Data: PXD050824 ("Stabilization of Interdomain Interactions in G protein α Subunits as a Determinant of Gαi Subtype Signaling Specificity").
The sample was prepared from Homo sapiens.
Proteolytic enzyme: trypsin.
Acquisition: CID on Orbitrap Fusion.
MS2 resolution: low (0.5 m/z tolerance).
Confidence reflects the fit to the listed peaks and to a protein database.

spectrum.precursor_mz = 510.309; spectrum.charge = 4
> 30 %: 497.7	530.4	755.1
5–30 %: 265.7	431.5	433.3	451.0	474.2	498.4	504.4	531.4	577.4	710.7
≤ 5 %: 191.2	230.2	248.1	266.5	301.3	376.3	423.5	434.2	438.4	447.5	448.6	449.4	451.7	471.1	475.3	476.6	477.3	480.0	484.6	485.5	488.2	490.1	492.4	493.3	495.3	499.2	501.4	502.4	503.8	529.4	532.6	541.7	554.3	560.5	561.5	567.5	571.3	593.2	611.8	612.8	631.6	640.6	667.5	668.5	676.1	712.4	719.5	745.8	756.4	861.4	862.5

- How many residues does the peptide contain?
  It contains 13 residues.

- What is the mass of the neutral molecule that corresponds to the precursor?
  The m/z less the proton mass (1.00728), all multiplied by 4, is 2037.207 Da.

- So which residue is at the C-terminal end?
  Lysine, written K.

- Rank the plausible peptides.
  (+229.16)-FK(+229.16)MPLFGASAPGK(+229.16) (0.99)

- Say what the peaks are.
  265.7: y3 2+ | 376.3: y1 | 530.4: y3 | 531.4: y3 iso1 | 676.1: b8 2+ | 710.7: b9-H2O 2+ | 719.5: b9 2+ | 755.1: b10 2+

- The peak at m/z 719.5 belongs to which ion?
  Assignment for m/z 719.5: b9 2+, i.e. the first 9 residues (FKMPLFGAS), charge 2+.

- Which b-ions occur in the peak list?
  b8, b9 and b10.